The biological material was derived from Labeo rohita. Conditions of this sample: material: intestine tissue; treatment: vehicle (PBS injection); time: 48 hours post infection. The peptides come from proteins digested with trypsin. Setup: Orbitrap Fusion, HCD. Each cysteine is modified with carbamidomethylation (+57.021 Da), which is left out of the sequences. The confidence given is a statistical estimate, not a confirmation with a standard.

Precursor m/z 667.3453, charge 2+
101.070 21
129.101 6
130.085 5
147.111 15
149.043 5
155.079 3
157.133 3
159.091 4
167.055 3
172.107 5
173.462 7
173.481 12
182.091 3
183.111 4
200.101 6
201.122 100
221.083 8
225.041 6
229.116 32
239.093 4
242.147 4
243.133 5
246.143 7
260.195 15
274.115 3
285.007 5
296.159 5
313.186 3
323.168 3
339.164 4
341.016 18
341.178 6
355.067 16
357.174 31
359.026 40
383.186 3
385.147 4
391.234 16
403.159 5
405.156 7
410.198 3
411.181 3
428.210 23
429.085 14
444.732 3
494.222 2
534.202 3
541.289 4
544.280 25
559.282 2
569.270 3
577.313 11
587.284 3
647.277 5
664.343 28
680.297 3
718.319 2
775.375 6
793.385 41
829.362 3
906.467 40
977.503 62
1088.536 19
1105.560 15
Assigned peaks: 147.111: y1, 260.195: y2, 391.234: y3, 577.313: y4, 664.343: y5, 793.385: y6, 906.467: y7, 977.503: y8, 1105.560: y9, 229.116: b2, 357.174: b3, 428.210: b4, 541.289: b5, 129.101: y1-H2O, 130.085: y1-NH3, 775.375: y6-H2O, 444.732: y7-H2O++, 1088.536: y9-NH3, 544.280: y9-H2O++, 339.164: b3-H2O, 410.198: b4-H2O, 411.181: b4-NH3, 201.122: a2, 172.107: internal QA-CO, 200.101: internal QA, 242.147: internal LQ, 243.133: internal LE, 274.115: internal SW, 313.186: internal LQA, 385.147: internal ESW-H2O, 403.159: internal ESW, 405.156: internal SWM, 101.070: Imm-Q, 159.091: Imm-W
Peptide candidates: {"DLQALESWMLK": 0.99}
Modified residues: none | Intensity explained: 74% | Cleavages seen: 9 of 10 | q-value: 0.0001 | Observed mass: 1332.676 Da | Residues the ladder does not order: D1-L2